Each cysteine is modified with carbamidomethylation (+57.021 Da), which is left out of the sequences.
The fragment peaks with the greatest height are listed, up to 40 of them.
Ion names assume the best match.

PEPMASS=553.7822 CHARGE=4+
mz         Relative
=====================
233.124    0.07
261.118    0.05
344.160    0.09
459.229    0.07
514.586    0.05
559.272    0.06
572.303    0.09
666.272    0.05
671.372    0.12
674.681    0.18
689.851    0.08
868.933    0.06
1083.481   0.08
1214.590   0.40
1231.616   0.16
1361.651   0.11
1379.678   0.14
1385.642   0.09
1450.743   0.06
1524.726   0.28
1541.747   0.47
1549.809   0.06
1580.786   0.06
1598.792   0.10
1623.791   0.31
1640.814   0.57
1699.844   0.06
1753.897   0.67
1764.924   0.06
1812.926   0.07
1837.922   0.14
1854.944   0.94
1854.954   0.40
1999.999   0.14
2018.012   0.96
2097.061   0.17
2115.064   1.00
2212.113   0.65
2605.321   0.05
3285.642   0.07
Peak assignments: 666.272 y5+, 1231.616 y10+, 689.851 y11++ +F, 1541.747 y12+ +Y, 514.586 y12+++, 1640.814 y13+ +V, 1753.897 y14+ +I, 1854.944 y15+ +T, 2018.012 y16+ +Y, 2115.064 y17+ +P, 459.229 b4+, 572.303 b5+ +I, 671.372 b6+ +V, 559.272 y9-NH3++, 1214.590 y10-NH3+, 1361.651 y11-NH3+, 1524.726 y12-NH3+, 1623.791 y13-NH3+, 868.933 y14-NH3++, 1837.922 y15-NH3+, 1999.999 y16-H2O+, 2097.061 y17-H2O+, 2212.113 parent+
Assignment: PPYTIVYFPVRGRCEAMR (prob. 99%)
Modifications: only the fixed ones; Elemental formula: C100H154N28O25S2; Monoisotopic mass: 2211.1081 Da; Mass error: -3.8 ppm; Source protein: Glutathione S-transferase P 1 (Gstp1, P19157); Position in protein: 2-19; Organism: Mus musculus

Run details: Sample species: Mus musculus. Conditions of this sample: material: sperm from caudal epididymis; time: 8 weeks old; multiplexed genotypes: Tmem232 knockout and wild type. The digestion used trypsin. Spectrometer: timsTOF Pro. Multiply charged fragments may be listed at their singly charged m/z, since the data were charge-deconvoluted.